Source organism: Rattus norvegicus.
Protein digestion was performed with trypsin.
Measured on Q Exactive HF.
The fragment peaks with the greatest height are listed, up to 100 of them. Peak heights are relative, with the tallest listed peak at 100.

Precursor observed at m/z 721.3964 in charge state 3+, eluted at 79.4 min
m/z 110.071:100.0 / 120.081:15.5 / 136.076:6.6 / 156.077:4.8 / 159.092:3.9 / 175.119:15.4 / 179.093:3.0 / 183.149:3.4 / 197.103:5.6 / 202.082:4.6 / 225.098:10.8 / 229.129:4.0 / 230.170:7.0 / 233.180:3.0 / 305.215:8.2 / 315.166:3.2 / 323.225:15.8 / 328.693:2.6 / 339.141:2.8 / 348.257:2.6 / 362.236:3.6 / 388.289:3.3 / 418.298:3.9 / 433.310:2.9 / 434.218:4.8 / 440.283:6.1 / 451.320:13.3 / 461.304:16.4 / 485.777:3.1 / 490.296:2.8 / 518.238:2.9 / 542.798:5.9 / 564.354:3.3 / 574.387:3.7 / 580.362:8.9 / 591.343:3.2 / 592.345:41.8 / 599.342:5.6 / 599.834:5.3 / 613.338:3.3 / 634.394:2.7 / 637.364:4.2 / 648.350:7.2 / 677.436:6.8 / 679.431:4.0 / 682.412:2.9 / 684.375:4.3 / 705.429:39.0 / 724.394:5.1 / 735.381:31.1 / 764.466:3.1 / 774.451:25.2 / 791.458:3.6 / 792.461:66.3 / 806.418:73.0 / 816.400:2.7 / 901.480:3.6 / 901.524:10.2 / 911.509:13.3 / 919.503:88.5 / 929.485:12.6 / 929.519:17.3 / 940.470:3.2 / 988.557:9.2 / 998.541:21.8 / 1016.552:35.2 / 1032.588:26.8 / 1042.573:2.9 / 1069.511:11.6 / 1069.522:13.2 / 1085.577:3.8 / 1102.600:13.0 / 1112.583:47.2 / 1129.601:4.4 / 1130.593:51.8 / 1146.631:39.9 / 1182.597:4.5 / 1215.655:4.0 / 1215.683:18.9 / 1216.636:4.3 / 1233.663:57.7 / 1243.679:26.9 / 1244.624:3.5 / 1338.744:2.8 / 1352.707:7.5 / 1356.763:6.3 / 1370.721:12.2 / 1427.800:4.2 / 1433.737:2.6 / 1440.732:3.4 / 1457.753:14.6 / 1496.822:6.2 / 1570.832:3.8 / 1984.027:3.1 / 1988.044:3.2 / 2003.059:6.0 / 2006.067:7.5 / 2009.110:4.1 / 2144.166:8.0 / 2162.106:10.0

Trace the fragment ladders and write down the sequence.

From precursor m/z 721.3964 and charge 3+, the neutral mass comes to 2161.167 Da.

The y series goes from the C-terminus, and its starting value is water plus a proton (19.018):
y1 175.119: +156.101 = R
y ion 434.218: +259.099 = a gap consistent with C(+57.02) + V, or M + Q
y ion 648.350: +214.132 = a gap consistent with L/I + T
y ion 735.381: +87.031 = S
y ion 806.418: +71.037 = A
y ion 919.503: +113.085 = L/I
y ion 1032.588: +113.085 = L/I
y ion 1146.631: +114.043 = N
y ion 1233.663: +87.032 = S
y ion 1370.721: +137.058 = H
y ion 1457.753: +87.032 = S
y ion 1570.832: +113.079 = L/I
End of the y ladder to MH+: 591.34 = a gap consistent with M + R, or T + W, after taking off the terminal +304.21

b-ion series, N-terminus onward, starting at 1.007 (a proton):
b1 362.236: +361.229 = G with the terminal +304.21
b2 461.304: +99.068 = V
b3 592.345: +131.041 = M
b4 705.429: +113.084 = L/I
b5 792.461: +87.032 = S
b6 929.519: +137.058 = H
b7 1016.552: +87.033 = S
b8 1130.593: +114.041 = N
b9 1243.679: +113.086 = L/I
b10 1356.763: +113.084 = L/I
b11 1427.800: +71.037 = A

These steps get as far as [+304.2071]-GVMLSHSNLLAS[gap 214.132][gap 259.099]R, leaving the gaps open. Mass does not tell L from I, so L stands for either.

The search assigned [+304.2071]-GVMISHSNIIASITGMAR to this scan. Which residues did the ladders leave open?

IT accounts for the 214.132 gap (calc. 214.132).
GMA accounts for the 259.099 gap (calc. 259.099).
The whole peptide comes to 2161.167 Da, against 2161.167 measured.

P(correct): 99%
Labelled peaks:
- imm(H), 110.071
- y9, 919.503
- y8, 806.418
- b5, 792.461
- y12, 1233.663
- b8, 1130.593
- b8-H2O, 1112.583
- b3, 592.345
- y11, 1146.631
- b4, 705.429
- b7, 1016.552
- y7, 735.381
- b9, 1243.679
- y10, 1032.588
- b5-H2O, 774.451
- b7-H2O, 998.541
- a9, 1215.683
- b6, 929.519
- b2, 461.304
- y1, 175.119
- y14, 1457.753
- b6-H2O, 911.509
- a8, 1102.600
- y13, 1370.721
- int. SH, 225.098
- a6, 901.524
- a7, 988.557
- tag ion, 305.215
- y13-H2O, 1352.707
- y6, 648.350
- a4, 677.436
- b10, 1356.763
- b12-H2O, 1496.822
- int. SH-CO, 197.103
- y4, 434.218
- int. SN, 202.082
- y11-NH3, 1129.601
- y12-NH3, 1216.636
- b11, 1427.800
- y2-NH3, 229.129
- y12-H2O, 1215.655
- y15, 1570.832
- b1, 362.236
- y14-NH3, 1440.732
- b9-H2O++, 613.338
- a3, 564.354
- int. SNI, 315.166
- a5, 764.466
- y5-NH3, 518.238
- a2, 433.310
- b10-H2O, 1338.744
- int. HSN, 339.141